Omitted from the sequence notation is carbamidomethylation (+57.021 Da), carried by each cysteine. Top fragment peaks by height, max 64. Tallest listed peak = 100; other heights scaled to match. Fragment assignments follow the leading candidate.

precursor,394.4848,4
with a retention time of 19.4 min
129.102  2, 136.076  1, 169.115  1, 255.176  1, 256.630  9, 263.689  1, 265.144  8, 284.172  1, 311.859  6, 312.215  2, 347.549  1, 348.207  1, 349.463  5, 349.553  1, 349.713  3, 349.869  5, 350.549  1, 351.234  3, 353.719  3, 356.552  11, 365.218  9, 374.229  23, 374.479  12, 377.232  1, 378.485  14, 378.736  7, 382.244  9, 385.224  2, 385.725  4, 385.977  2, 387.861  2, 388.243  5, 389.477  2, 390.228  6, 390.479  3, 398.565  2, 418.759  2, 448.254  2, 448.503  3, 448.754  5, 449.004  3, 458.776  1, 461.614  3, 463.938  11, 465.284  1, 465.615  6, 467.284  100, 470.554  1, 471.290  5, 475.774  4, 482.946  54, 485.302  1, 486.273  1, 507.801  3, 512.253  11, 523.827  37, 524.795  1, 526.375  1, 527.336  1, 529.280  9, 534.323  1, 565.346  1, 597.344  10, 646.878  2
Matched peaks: imm(Y) = 136.076, b5-NH3++ = 256.630, b5++ = 265.144, y7+++ = 311.859, y11++++ = 348.207, y8+++ = 349.553, b4-NH3 = 365.218, precursor-CH4SO++++ = 378.485, precursor-CH4SO++++ 13C = 378.736, b4 = 382.244, precursor-NH3++++ = 390.228, precursor-NH3++++ 13C = 390.479, y9+++ = 398.565, y6++ = 418.759, y7-NH3++ = 458.776, y11+++ = 463.938, b12+++ = 465.284, y7++ = 467.284, b9-H2O++ = 475.774, y12+++ = 482.946, b5-NH3 = 512.253, y8++ = 523.827, b5 = 529.280, y9-CH4SO++ = 565.346, y9++ = 597.344, y10++ = 646.878
Proposed peptides: {"KGPVM[Oxidation]LPTKRRIY": "near certain"}
Elemental formula: C71H123N21O17S
Monoisotopic mass: 1573.9127 Da
Precursor mass error: -1.6 ppm
Cleavages seen: 8 of 12
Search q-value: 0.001
Taxon: Chlamydomonas reinhardtii
Measured neutral mass: 1573.910 Da

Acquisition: The origin of the sample is Chlamydomonas reinhardtii. Experimental condition: run type: fraction series; strain: UTEX 90; material: whole-cell native extract; treatment: DSSO crosslinking (0.5 mM, 1 hour); extract: size exclusion chromatography fraction of native extract; fraction: SEC fraction 6. Enzyme: chymotrypsin. How were the spectra acquired? On Orbitrap Fusion Lumos, using CID.